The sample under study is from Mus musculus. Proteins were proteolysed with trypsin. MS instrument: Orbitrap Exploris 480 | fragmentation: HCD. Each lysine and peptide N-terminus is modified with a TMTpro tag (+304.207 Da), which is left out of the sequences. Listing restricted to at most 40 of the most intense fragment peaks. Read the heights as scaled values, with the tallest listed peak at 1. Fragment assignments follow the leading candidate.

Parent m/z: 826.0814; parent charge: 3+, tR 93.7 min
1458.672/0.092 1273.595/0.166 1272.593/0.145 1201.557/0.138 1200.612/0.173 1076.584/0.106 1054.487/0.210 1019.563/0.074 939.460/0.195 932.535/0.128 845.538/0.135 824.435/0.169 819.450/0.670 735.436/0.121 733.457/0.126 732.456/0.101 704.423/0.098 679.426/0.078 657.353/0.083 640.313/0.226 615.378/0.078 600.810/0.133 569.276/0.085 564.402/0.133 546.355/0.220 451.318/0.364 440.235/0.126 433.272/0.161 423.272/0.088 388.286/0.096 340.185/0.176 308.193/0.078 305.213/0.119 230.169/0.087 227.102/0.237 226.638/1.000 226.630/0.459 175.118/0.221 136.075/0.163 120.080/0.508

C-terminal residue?
Arginine (R).

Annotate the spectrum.
ion	m/z
y1	175.12
y3	440.24
y4	569.28
y5	640.31
y7	824.44
y8	939.46
y9	1054.49
y10	1201.56
y11	1272.59
b1	433.27
b2	546.36
b4	704.42
b5	819.45
b6	932.54
b7	1019.56
b8	1076.58
b3-H2O	615.38
Imm-F	120.08
cleaved tag	305.21
y11 isotope	1273.60

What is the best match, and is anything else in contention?
QLSADLSGQAFDDALAEHQR
Probability correct: 0.99

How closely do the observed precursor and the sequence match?
Theoretical m/z = 826.0844, thus error = -3.7 ppm.

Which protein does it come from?
Myomesin-3 (Myom3, A2ABU4), residues 1305 to 1324.

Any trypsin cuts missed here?
Zero.

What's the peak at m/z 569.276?
You are looking at y4 at m/z 569.276, which corresponds to the last 4 residues (EHQR), charge 1+.